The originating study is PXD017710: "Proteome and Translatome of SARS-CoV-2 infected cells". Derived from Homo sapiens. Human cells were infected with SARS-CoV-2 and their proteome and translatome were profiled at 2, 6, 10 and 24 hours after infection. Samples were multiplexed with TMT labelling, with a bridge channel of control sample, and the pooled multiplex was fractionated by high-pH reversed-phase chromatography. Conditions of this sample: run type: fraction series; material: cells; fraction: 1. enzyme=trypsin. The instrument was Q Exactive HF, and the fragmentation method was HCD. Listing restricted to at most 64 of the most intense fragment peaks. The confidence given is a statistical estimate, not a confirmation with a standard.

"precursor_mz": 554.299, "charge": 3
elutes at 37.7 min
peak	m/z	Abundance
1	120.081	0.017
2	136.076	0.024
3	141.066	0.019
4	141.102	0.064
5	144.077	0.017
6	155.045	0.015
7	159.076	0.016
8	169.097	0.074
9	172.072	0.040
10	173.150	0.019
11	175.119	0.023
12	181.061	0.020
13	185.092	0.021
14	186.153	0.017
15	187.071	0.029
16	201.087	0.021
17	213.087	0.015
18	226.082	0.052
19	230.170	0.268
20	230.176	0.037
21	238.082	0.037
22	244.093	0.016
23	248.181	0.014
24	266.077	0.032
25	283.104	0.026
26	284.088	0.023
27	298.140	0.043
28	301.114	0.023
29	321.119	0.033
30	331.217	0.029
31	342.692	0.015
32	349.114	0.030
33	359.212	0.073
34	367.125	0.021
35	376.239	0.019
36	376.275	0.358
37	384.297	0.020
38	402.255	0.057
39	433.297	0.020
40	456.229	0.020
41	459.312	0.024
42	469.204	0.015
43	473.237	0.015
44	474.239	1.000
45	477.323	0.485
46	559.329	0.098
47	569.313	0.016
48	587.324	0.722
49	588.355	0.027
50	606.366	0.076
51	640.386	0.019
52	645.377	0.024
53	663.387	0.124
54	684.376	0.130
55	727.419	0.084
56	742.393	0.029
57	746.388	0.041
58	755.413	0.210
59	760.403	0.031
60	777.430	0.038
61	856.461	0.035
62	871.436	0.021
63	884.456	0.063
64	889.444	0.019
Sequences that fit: {"(+229.16)-EDLPAENGETK(+229.16)": "99%"}
Calculated monoisotopic mass: 1659.8721 Da; Bonds covered: 10 of 10; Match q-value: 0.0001; Protein: Non-histone chromosomal protein HMG-14 (HMGN1, P05114); Location: 72-82; Precursor neutral mass: 1659.875 Da
Annotation: PA-CO internal (141.102); NG-CO internal (144.077); GE-CO internal (159.076); PA internal (169.097); NG internal (172.072); GE internal (187.071); AE internal (201.087); EN-H2O internal (226.082); tag ion (230.170); EN internal (244.093); ENG-H2O internal (283.104); PAE internal (298.140); ENG internal (301.114); a1+ (331.217); b1+ (359.212); y1+ (376.275); b2-H2O+ (456.229); y2-H2O+ (459.312); PAENG internal (469.204); b2+ (474.239); y2+ (477.323); a3+ (559.329); b3-H2O+ (569.313); b3+ (587.324); y3-H2O+ (588.355); y3+ (606.366); y4-H2O+ (645.377); y4+ (663.387); b4+ (684.376); a5+ (727.419); b5+ (755.413); y5-NH3+ (760.403); y5+ (777.430); a6+ (856.461); b6+ (884.456); y6-NH3+ (889.444)